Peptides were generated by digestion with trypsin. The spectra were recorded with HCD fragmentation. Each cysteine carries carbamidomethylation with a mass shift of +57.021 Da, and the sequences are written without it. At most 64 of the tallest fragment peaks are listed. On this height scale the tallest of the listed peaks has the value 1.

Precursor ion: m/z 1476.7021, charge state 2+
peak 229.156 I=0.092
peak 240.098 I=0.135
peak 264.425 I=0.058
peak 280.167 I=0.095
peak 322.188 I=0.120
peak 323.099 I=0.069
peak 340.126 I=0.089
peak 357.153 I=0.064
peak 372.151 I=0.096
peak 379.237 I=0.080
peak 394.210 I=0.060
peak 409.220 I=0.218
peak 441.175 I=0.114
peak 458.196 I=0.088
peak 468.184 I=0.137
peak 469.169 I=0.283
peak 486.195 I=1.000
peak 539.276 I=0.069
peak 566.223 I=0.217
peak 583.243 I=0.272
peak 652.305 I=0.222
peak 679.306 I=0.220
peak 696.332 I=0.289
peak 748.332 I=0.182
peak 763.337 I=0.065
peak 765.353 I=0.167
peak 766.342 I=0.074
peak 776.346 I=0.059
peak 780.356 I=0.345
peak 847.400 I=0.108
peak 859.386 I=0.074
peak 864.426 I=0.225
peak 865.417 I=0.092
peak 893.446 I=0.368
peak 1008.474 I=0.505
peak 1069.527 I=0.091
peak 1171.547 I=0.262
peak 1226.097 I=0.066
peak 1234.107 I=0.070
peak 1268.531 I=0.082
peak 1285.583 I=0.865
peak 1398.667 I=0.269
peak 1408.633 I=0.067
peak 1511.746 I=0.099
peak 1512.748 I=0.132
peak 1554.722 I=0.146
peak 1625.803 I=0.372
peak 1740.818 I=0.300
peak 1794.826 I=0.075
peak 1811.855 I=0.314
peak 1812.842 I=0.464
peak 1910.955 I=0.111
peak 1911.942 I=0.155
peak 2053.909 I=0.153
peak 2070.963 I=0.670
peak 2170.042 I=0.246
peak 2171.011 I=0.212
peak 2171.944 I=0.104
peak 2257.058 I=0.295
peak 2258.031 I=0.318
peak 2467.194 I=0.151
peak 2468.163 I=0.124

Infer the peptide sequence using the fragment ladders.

Precursor m/z = 1476.7021, charge = 2+, neutral mass = 2951.390 Da.

Start at 19.018 (water plus a proton) and follow the y series from the C-terminus:
y2 322.188: +303.170 = a gap that fits F + R (order open)
y3 409.220: +87.032 = S
y5 652.305: +243.085 = a gap that fits D + Q, or E + N, or G + W (order open)
y6 780.356: +128.051 = Q
y7 893.446: +113.090 = L/I
y8 1008.474: +115.028 = D
y9 1171.547: +163.073 = Y
y10 1285.583: +114.036 = N
y11 1398.667: +113.084 = L/I
y12 1511.746: +113.079 = L/I
y13 1625.803: +114.057 = N
y14 1740.818: +115.015 = D
y15 1811.855: +71.037 = A
y17 2070.963: +259.108 = a gap that fits C(+57.02) + V, or M + Q (order open)
y18 2170.042: +99.079 = V
y19 2257.058: +87.016 = S
y21 2467.194: +210.136 = a gap that fits L/I + P (order open)
Gap from the last y ion to MH+: 485.20 = a stretch of undetermined residues

b series, reading in from the N-terminus, initial value a proton (1.007):
b 372.151: +371.144 = a stretch of undetermined residues
b 486.195: +114.044 = N
b 583.243: +97.048 = P
b 696.332: +113.089 = L/I
b 1554.722: +858.390 = a stretch of undetermined residues

These singly charged ions give only part of the sequence: <gap 371.144>NPLSV<gap 259.108>ADNLLNYDLQ<gap 243.085>S<gap 303.170>. Mass does not tell L from I, so L stands for either.

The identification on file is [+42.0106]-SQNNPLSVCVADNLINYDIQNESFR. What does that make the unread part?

371.144: [+42.0106]-SQN, 371.144 by calculation
259.108: C[+57.0215]V, 259.099 by calculation
243.085: NE, 243.086 by calculation
303.170: FR, 303.170 by calculation
Total: 2951.372 Da calculated, 2951.390 Da from the precursor.

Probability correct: 99%
Peak annotations:
- b2-H2O, 240.098
- y2, 322.188
- int(QNN), 357.153
- b3, 372.151
- y3, 409.220
- a4, 458.196
- b4-H2O, 468.184
- b4-NH3, 469.169
- b4, 486.195
- b5-NH3, 566.223
- b5, 583.243
- y5, 652.305
- b6-NH3, 679.306
- b6, 696.332
- y6-NH3, 763.337
- b7-H2O, 765.353
- b7-NH3, 766.342
- y6, 780.356
- b8-H2O, 864.426
- b8-NH3, 865.417
- y7, 893.446
- y8, 1008.474
- y9, 1171.547
- y21++, 1234.107
- y10, 1285.583
- y11, 1398.667
- y12, 1511.746
- y12 isotope, 1512.748
- b14, 1554.722
- y13, 1625.803
- y14, 1740.818
- y15-NH3, 1794.826
- y15, 1811.855
- y17-NH3, 2053.909
- y17, 2070.963
- y18, 2170.042
- y19, 2257.058
- y21, 2467.194